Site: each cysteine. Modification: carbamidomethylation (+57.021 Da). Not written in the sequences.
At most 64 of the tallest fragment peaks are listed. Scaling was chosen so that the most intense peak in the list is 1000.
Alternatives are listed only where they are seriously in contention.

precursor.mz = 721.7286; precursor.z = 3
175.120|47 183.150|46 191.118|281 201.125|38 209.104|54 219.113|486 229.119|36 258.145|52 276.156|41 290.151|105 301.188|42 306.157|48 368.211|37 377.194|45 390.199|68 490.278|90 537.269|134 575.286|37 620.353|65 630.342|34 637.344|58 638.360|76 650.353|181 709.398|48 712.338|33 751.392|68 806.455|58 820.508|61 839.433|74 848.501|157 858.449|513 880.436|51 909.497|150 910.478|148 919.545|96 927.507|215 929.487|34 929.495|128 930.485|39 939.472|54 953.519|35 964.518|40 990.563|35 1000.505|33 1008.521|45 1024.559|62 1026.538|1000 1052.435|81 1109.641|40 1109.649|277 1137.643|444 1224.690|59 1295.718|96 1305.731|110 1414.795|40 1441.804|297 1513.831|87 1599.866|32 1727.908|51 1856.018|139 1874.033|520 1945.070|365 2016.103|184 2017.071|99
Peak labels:
| m/z | ion |
|---|---|
| 191.118 | a2 |
| 201.125 | internal LS |
| 209.104 | internal AH |
| 219.113 | b2 |
| 258.145 | y2-H2O |
| 276.156 | y2 |
| 290.151 | b3 |
| 306.157 | internal PAH |
| 377.194 | internal PAHA |
| 390.199 | y3 |
| 490.278 | internal PAHAL |
| 537.269 | y4 |
| 630.342 | b6 |
| 637.344 | internal PAHALF |
| 638.360 | internal PSRPLS |
| 650.353 | y5 |
| 858.449 | y7 |
| 909.497 | b9-H2O |
| 910.478 | b9-NH3 |
| 927.507 | b9 |
| 929.487 | y8 |
| 930.485 | y8+i |
| 964.518 | y18-NH3(2+) |
| 1008.521 | y9-H2O |
| 1024.559 | b10 |
| 1026.538 | y9 |
| 1109.649 | a11 |
| 1137.643 | b11 |
| 1305.731 | b13 |
| 1513.831 | b15 |
| 1856.018 | y17-H2O |
| 1874.033 | y17 |
| 1945.070 | y18 |
| 2016.103 | y19 |
| 2017.071 | b19 |
Shortlist:
- FAAPSRPLSPLPAHALFNEK | confident, 99%
Molecular formula: C101H155N27O26
Precursor error: +0.1 ppm
Bonds covered: 14 of 19
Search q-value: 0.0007
Protein match: ATP citrate synthase (acl1, A0A8S8ZNB4)
Residues: 37-56
Observed mass: 2162.164 Da
Order not fixed by the main ion series: P4-R6, P7-S9, H14-A15

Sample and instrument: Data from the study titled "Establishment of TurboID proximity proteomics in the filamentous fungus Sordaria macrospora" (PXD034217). The sample was sourced from Sordaria macrospora. Proteolysis: trypsin. The mass spectrometer was Q Exactive HF. Processing: isotope clusters collapsed and converted to charge 1; other peaks left as measured.